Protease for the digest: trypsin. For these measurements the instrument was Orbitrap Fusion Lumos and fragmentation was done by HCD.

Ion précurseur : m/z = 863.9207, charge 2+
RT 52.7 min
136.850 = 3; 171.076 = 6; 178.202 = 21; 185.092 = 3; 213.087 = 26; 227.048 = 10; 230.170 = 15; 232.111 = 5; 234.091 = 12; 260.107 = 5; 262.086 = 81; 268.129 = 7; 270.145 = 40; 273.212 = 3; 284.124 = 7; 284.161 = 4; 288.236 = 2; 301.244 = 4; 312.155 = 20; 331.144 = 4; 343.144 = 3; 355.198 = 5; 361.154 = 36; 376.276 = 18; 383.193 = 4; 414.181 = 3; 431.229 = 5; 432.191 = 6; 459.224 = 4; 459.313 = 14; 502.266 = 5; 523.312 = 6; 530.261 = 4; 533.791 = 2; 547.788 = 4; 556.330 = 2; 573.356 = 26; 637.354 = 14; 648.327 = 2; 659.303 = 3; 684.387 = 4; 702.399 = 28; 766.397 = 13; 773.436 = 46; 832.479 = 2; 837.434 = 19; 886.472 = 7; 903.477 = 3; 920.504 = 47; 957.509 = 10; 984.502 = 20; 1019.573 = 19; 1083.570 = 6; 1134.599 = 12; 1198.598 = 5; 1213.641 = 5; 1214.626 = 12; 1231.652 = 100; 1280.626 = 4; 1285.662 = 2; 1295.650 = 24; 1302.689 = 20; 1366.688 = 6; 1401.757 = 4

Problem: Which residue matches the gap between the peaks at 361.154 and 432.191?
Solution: They sit 71.037 apart, and that matches alanine (A) (residue mass 71.037).

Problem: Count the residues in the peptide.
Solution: 13 amino acid residues.

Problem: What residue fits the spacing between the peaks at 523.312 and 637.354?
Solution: The two peaks differ by 114.042; this matches asparagine (N), residue mass 114.043.

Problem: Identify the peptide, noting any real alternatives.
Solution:
* TC(cam)VAPDVFAENM(ox)K(tmt): 0.99

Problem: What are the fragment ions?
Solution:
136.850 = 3 ?; 171.076 = 6 ?; 178.202 = 21 ?; 185.092 = 3 ?; 213.087 = 26 ?; 227.048 = 10 ?; 230.170 = 15 cleaved tag; 232.111 = 5 ?; 234.091 = 12 a2; 260.107 = 5 ?; 262.086 = 81 b2; 268.129 = 7 ?; 270.145 = 40 ?; 273.212 = 3 ?; 284.124 = 7 internal APD; 284.161 = 4 ?; 288.236 = 2 ?; 301.244 = 4 ?; 312.155 = 20 internal PDV; 331.144 = 4 internal C(cam)VA; 343.144 = 3 b3-H2O; 355.198 = 5 ?; 361.154 = 36 b3; 376.276 = 18 y1; 383.193 = 4 internal VAPD; 414.181 = 3 b4-H2O; 431.229 = 5 ?; 432.191 = 6 b4; 459.224 = 4 internal PDVF; 459.313 = 14 y2-CH4SO; 502.266 = 5 ?; 523.312 = 6 y2; 530.261 = 4 internal PDVFA; 533.791 = 2 ?; 547.788 = 4 ?; 556.330 = 2 ?; 573.356 = 26 y3-CH4SO; 637.354 = 14 y3; 648.327 = 2 y9++; 659.303 = 3 internal PDVFAE; 684.387 = 4 ?; 702.399 = 28 y4-CH4SO; 766.397 = 13 y4; 773.436 = 46 y5-CH4SO; 832.479 = 2 ?; 837.434 = 19 y5; 886.472 = 7 ?; 903.477 = 3 ?; 920.504 = 47 y6-CH4SO; 957.509 = 10 ?; 984.502 = 20 y6; 1019.573 = 19 y7-CH4SO; 1083.570 = 6 y7; 1134.599 = 12 y8-CH4SO; 1198.598 = 5 y8; 1213.641 = 5 ?; 1214.626 = 12 ?; 1231.652 = 100 y9-CH4SO; 1280.626 = 4 ?; 1285.662 = 2 ?; 1295.650 = 24 y9; 1302.689 = 20 y10-CH4SO; 1366.688 = 6 y10; 1401.757 = 4 y11-CH4SO

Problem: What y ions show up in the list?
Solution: y1, y2, y3, y4, y5, y6, y7, y8, y9 and y10.